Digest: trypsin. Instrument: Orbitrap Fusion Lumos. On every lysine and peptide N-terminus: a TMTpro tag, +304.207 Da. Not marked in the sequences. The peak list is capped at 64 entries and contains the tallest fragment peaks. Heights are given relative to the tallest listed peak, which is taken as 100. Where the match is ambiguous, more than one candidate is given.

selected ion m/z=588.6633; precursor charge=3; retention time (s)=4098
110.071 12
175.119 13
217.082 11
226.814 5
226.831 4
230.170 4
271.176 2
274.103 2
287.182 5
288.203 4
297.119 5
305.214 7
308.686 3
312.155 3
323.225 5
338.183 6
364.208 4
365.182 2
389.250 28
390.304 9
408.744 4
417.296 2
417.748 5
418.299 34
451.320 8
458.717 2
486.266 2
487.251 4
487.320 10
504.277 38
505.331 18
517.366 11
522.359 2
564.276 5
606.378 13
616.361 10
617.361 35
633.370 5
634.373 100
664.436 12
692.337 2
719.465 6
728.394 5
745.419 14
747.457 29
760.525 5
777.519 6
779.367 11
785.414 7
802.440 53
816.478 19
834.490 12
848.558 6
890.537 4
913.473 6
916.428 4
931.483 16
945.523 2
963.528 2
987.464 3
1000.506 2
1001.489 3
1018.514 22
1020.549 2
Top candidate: LVFLAHSQPEYR
Confidence: 99%
Mass error: -0.6 ppm
Share of listed intensity explained: 21%
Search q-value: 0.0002
Neutral mass: 1762.968 Da
Fragment ions: 175.119 is y1 +R | 338.183 is y2 +Y | 564.276 is y4 +PE | 692.337 is y5 +Q | 779.367 is y6 +S | 916.428 is y7 +H | 458.717 is y7(2+) | 987.464 is y8 +A | 418.299 is b1 +L | 517.366 is b2 +V | 664.436 is b3 +F | 777.519 is b4 +L | 848.558 is b5 +A | 390.304 is a1 | 110.071 is immonium H | 305.214 is tag ion